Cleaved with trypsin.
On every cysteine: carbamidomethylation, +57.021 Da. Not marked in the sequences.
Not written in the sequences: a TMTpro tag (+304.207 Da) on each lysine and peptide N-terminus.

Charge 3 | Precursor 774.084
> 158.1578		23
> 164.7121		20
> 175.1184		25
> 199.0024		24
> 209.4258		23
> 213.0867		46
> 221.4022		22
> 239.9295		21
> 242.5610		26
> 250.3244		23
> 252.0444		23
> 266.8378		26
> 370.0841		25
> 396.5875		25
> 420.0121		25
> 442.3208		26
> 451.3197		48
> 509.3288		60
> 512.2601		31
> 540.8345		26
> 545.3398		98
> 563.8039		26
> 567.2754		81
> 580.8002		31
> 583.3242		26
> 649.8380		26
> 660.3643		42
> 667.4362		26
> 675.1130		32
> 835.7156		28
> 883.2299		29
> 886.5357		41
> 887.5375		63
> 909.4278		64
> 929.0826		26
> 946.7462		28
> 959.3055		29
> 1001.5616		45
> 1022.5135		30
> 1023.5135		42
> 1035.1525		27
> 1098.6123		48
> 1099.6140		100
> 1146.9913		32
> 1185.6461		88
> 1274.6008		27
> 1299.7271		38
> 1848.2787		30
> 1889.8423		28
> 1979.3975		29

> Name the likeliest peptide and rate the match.
DM[Oxidation]IDNLLSPDLIDGVLTR
ID confidence: almost certain, 99%

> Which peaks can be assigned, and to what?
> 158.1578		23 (unassigned)
> 164.7121		20 (unassigned)
> 175.1184		25 (y1)
> 199.0024		24 (unassigned)
> 209.4258		23 (unassigned)
> 213.0867		46 (unassigned)
> 221.4022		22 (unassigned)
> 239.9295		21 (unassigned)
> 242.5610		26 (unassigned)
> 250.3244		23 (unassigned)
> 252.0444		23 (unassigned)
> 266.8378		26 (unassigned)
> 370.0841		25 (unassigned)
> 396.5875		25 (unassigned)
> 420.0121		25 (unassigned)
> 442.3208		26 (unassigned)
> 451.3197		48 (unassigned)
> 509.3288		60 (unassigned)
> 512.2601		31 (unassigned)
> 540.8345		26 (unassigned)
> 545.3398		98 (y5)
> 563.8039		26 (unassigned)
> 567.2754		81 (b2)
> 580.8002		31 (unassigned)
> 583.3242		26 (unassigned)
> 649.8380		26 (unassigned)
> 660.3643		42 (y6)
> 667.4362		26 (unassigned)
> 675.1130		32 (unassigned)
> 835.7156		28 (unassigned)
> 883.2299		29 (unassigned)
> 886.5357		41 (y8)
> 887.5375		63 (unassigned)
> 909.4278		64 (b5)
> 929.0826		26 (unassigned)
> 946.7462		28 (unassigned)
> 959.3055		29 (unassigned)
> 1001.5616		45 (y9)
> 1022.5135		30 (b6)
> 1023.5135		42 (unassigned)
> 1035.1525		27 (unassigned)
> 1098.6123		48 (y10)
> 1099.6140		100 (unassigned)
> 1146.9913		32 (unassigned)
> 1185.6461		88 (y11)
> 1274.6008		27 (unassigned)
> 1299.7271		38 (unassigned)
> 1848.2787		30 (unassigned)
> 1889.8423		28 (unassigned)
> 1979.3975		29 (unassigned)

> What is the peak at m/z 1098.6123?
The signal at m/z 1098.6123 corresponds to y10, namely the last 10 residues (PDLIDGVLTR), charge 1+.

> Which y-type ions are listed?
y1, y5, y6, y8, y9, y10 and y11.